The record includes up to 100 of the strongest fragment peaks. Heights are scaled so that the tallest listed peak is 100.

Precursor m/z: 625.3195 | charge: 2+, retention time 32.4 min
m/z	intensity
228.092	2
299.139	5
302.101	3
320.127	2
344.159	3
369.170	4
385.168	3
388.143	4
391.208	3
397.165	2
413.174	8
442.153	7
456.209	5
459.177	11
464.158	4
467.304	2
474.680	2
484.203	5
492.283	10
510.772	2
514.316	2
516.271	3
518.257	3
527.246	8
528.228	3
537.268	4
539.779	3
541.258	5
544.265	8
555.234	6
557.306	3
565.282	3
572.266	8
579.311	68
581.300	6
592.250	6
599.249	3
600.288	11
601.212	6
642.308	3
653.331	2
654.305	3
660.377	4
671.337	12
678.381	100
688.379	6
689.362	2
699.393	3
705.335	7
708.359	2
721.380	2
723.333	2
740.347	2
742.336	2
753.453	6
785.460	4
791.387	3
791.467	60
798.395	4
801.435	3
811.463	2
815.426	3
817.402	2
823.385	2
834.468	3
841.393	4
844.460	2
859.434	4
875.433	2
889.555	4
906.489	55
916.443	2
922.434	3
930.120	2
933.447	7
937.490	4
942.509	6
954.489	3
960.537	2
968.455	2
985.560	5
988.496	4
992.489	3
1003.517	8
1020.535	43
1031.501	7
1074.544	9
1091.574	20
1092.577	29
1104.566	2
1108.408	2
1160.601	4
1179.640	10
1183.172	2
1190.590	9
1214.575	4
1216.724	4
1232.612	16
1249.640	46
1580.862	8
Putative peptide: ASANDLVSTLMK, confident, 99%
Formula: C52H92N14O19S
Calculated monoisotopic mass: 1248.6384 Da
Precursor error: -11.1 ppm
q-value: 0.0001
Taxon: Periconia digitata
Order not fixed by the main ion series: A1-S2, T9-K12
Annotation: 344.159 b4, 388.143 internal-SAND, 442.153 b5-17, 459.177 b5, 492.283 y4, 510.772 y9(2+), 555.234 b6-17, 572.266 b6, 579.311 y5, 581.300 y11-17(2+), 653.331 b7-18, 654.305 b7-17, 660.377 y6-18, 671.337 b7, 678.381 y6, 740.347 b8-18, 791.467 y7, 841.393 b9-18, 906.489 y8, 954.489 b10-18, 1003.517 y9-17, 1020.535 y9, 1074.544 y10-17, 1091.574 y10, 1160.601 y11-18, 1249.640 p

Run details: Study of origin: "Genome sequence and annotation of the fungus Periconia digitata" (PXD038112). Sample source (organism): Periconia digitata. Proteomic data were generated to support genome annotation of the fungus Periconia digitata, grown in several liquid media. Mycelium proteins were extracted sequentially with different buffers and analysed by LC-MS/MS. Sample conditions: strain: Y3 (CNCM I-4278); material: mycelium. Enzyme: trypsin. Recorded on timsTOF Pro.